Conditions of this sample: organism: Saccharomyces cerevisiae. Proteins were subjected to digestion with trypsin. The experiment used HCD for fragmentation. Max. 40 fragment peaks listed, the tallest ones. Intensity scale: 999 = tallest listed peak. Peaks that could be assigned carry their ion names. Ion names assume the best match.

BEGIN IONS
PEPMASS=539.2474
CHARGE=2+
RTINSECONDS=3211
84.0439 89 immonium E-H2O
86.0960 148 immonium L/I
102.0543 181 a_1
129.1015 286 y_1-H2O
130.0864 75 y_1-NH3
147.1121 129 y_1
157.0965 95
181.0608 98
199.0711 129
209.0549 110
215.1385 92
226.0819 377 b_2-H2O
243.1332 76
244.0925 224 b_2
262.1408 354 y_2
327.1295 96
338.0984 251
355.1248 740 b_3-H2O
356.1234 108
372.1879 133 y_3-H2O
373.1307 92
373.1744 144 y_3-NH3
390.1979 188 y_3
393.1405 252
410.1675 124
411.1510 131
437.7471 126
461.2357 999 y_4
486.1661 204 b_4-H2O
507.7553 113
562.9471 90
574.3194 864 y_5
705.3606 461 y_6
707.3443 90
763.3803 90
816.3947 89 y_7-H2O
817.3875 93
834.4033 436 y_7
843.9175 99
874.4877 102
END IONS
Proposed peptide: ENEMLAQDK - secure
Modifications: none; Molecular formula: C43H72N12O18S; Error: -0.5 ppm; Share of listed intensity explained: 71%; Precursor neutral mass: 1076.480 Da; Order not fixed by the main ion series: E1-N2